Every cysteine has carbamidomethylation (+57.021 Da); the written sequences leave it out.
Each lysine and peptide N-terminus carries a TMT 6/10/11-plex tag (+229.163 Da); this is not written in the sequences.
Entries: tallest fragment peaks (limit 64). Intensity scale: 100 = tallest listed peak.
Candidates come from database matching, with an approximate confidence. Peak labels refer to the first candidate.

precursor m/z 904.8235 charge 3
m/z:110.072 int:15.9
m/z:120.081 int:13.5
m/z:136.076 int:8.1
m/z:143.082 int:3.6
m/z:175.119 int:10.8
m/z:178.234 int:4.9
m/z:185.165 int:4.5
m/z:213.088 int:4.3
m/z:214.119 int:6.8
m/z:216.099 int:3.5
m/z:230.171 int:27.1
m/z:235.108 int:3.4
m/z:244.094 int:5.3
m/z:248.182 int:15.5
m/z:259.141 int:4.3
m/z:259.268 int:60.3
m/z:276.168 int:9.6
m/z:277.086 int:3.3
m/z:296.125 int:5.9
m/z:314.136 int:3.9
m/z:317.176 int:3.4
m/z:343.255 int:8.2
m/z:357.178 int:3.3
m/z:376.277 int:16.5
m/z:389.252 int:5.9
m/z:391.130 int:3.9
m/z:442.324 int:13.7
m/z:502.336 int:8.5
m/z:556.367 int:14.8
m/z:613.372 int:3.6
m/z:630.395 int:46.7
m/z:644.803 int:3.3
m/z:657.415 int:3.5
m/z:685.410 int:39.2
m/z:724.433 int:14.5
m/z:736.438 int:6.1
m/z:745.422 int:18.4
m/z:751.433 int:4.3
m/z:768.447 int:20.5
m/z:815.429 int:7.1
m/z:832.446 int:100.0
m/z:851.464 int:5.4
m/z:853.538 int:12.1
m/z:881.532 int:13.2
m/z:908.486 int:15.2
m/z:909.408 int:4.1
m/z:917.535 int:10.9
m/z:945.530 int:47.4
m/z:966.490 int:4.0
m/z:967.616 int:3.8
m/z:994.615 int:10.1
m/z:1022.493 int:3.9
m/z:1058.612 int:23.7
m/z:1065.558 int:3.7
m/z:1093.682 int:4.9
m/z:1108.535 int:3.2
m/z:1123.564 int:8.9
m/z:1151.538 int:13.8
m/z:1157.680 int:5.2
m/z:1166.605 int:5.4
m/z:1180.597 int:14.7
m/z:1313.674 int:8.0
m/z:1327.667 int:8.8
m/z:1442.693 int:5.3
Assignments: immonium F at 120.081, immonium Y at 136.076, y1 at 175.119, internal-VN at 214.119, internal-SQ at 216.099, whole tag at 230.171, internal-NE at 244.094, y2-NH3 at 259.141, y2 at 276.168, internal-EM(+15.99) at 277.086, b1 at 343.255, internal-N(+0.98)QL at 357.178, y3 at 389.252, internal-NEM(+15.99) at 391.130, b2 at 442.324, y4 at 502.336, b3 at 556.367, y5-NH3 at 613.372, y5 at 630.395, a4 at 657.415, b4 at 685.410, y6 at 745.422, b5-CH4SO at 768.447, b5 at 832.446, b6-CH4SO at 881.532, y7 at 908.486, a6 at 917.535, b6 at 945.530, b7-CH4SO at 994.615, b7 at 1058.612, b8-CH4SO at 1093.682, b8 at 1157.680, y10 at 1180.597, y11 at 1327.667, y12 at 1442.693
Peptide: LVNEM(+15.99)ILVLDFGSQYN(+0.98)QLITR
Probability: 0.99
Modified residues: oxidation on M5 and deamidation on N16
Formula: C119[13C]4H199N28[15N]O37S
Matched intensity: 68%
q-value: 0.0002
Protein: GMP synthase [glutamine-hydrolyzing] (guaA, P29727)
Position in protein: 4-24
Protein's organism: Bacillus subtilis
Precursor neutral mass: 2711.449 Da
Order not shown by the fragments: G12-Q14

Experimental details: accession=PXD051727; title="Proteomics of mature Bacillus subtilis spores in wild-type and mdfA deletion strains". The analysed material came from Bacillus subtilis PY79. Sample conditions: strain: PY79; material: mature spores; extract: high pH reversed-phase peptide fraction; fraction: 5. Digestion of the proteins employed trypsin. Analysis was carried out on Orbitrap Fusion.